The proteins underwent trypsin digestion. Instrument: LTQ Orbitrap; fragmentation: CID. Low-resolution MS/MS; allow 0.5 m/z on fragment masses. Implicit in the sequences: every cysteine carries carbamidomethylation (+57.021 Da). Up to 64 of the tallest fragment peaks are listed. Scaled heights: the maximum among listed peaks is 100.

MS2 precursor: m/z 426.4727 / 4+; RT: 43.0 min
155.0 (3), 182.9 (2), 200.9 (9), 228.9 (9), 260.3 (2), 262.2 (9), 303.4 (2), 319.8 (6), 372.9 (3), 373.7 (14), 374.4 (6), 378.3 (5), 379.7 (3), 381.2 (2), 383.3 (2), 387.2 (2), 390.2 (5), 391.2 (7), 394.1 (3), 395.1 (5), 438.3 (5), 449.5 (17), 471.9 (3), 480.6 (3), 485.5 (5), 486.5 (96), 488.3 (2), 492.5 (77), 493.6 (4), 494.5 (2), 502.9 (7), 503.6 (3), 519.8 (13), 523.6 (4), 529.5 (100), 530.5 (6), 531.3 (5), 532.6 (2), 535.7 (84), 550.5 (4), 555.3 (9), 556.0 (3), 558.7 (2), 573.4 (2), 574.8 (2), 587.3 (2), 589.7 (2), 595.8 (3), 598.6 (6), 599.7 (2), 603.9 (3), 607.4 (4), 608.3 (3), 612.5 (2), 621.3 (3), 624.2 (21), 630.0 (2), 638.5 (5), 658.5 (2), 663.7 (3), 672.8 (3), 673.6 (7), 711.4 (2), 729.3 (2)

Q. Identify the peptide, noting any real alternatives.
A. {"VEEVGGKEEGGLKESR": "secure"}

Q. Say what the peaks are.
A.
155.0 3 ?
182.9 2 ?
200.9 9 ?
228.9 9 ?
260.3 2 ?
262.2 9 y2
303.4 2 ?
319.8 6 ?
372.9 3 ?
373.7 14 y7²⁺
374.4 6 ?
378.3 5 ?
379.7 3 ?
381.2 2 ?
383.3 2 ?
387.2 2 ?
390.2 5 ?
391.2 7 y3
394.1 3 ?
395.1 5 ?
438.3 5 ?
449.5 17 y13³⁺
471.9 3 ?
480.6 3 ?
485.5 5 ?
486.5 96 ?
488.3 2 ?
492.5 77 y14³⁺
493.6 4 ?
494.5 2 ?
502.9 7 ?
503.6 3 ?
519.8 13 ?
523.6 4 ?
529.5 100 y15-H2O³⁺
530.5 6 ?
531.3 5 ?
532.6 2 ?
535.7 84 y15³⁺
550.5 4 ?
555.3 9 ?
556.0 3 ?
558.7 2 ?
573.4 2 ?
574.8 2 ?
587.3 2 ?
589.7 2 ?
595.8 3 ?
598.6 6 ?
599.7 2 ?
603.9 3 ?
607.4 4 ?
608.3 3 ?
612.5 2 ?
621.3 3 ?
624.2 21 y12²⁺
630.0 2 ?
638.5 5 ?
658.5 2 ?
663.7 3 ?
672.8 3 ?
673.6 7 ?
711.4 2 ?
729.3 2 ?

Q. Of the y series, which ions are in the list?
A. y2, y3, y7, y12, y13, y14 and y15.

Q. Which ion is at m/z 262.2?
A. The ion y2 gives the peak at m/z 262.2; it corresponds to the last 2 residues (SR), charge 1+.